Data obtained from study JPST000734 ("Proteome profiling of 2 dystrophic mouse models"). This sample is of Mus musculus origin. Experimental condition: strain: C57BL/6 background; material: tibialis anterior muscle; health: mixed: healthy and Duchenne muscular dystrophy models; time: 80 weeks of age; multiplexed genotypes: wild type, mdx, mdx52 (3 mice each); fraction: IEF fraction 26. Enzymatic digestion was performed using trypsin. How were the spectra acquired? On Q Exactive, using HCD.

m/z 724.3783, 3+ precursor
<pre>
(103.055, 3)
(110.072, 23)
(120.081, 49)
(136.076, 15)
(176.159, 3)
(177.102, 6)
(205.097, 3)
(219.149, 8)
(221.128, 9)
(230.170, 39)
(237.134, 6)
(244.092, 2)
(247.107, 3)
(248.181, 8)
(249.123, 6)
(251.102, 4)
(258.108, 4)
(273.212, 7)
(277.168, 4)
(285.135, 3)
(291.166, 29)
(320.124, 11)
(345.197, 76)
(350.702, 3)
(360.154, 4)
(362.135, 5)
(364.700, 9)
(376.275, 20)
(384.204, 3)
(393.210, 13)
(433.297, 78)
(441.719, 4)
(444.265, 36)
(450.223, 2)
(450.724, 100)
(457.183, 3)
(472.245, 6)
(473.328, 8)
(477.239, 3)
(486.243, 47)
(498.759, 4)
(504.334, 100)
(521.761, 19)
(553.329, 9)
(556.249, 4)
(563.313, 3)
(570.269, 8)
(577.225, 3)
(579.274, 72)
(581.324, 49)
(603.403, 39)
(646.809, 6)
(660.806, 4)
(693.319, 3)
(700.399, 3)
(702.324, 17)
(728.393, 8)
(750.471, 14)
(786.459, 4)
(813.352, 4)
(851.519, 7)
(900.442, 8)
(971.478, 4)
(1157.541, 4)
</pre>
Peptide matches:
  [TMT6plex]-N[Deamidated]VHFGDAADYTFVAGK[TMT6plex] (0.99)
Formula: C94[13C]8H149N21[15N]2O29 | Theoretical neutral mass: 2170.1101 Da | Error: +1.4 ppm | Explained intensity: 91% | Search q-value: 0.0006 | Species: Mus musculus | Measured neutral mass: 2170.113 Da
Assignments: H immonium = 110.072 | F immonium = 120.081 | Y immonium = 136.076 | internal FG-CO = 177.102 | internal FG = 205.097 | internal TF-CO = 221.128 | whole tag = 230.170 | internal VH = 237.134 | internal GDA = 244.092 | internal TF = 249.123 | internal DAA = 258.108 | internal HF = 285.135 | b3^2 = 291.166 | internal FGD = 320.124 | b1 = 345.197 | b4^2 = 364.700 | y1 = 376.275 | b5-H2O^2 = 384.204 | b5^2 = 393.210 | y2 = 433.297 | b6-H2O^2 = 441.719 | b2 = 444.265 | b6^2 = 450.724 | internal HFGD = 457.183 | b7-H2O^2 = 477.239 | b7^2 = 486.243 | y3 = 504.334 | b8^2 = 521.761 | a3 = 553.329 | b3-H2O = 563.313 | b9-H2O^2 = 570.269 | b9^2 = 579.274 | b3 = 581.324 | y4 = 603.403 | b10^2 = 660.806 | a4 = 700.399 | b11-H2O^2 = 702.324 | b4 = 728.393 | y5 = 750.471 | y6 = 851.519 | b6 = 900.442 | b7 = 971.478 | b9 = 1157.541